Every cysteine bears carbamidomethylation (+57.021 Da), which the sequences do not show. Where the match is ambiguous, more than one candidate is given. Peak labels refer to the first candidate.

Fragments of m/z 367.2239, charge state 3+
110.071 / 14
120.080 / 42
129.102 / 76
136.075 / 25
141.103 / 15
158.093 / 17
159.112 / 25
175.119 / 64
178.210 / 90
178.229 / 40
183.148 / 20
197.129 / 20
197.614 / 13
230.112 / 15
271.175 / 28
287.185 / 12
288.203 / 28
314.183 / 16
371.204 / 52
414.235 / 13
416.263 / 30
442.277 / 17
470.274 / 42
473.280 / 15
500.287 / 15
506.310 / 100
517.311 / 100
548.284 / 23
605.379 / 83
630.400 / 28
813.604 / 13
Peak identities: 175.119 [y1 +R]; 288.203 [y2 +I]; 416.263 [y3 +Q]; 517.311 [y4 +T]; 630.400 [y5 +I]; 371.204 [b3 +K[GG]GA]; 470.274 [b4 +V]; 158.093 [y1-NH3]; 271.175 [y2-NH3]; 500.287 [y4-NH3]; 442.277 [a4]
Possible identities:
1. K[GG]GAVITQIR (99%)
Mods: a diglycine remnant of ubiquitin on K1 | Backbone bonds with an ion: 6 of 8 | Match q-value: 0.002 | Protein match: Vigilin (HDLBP, Q00341) | Residues: 1071-1079 | Organism: Homo sapiens | Order not fixed by the main ion series: K1-A3

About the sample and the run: The sample was obtained from Homo sapiens. The sample: strain: HEK293T; material: cells; genotype: mysterin wild type overexpression; extract: K-ε-GG ubiquitin remnant peptide enrichment. Cleavage enzyme: trypsin. Measured on Orbitrap Fusion Lumos (HCD).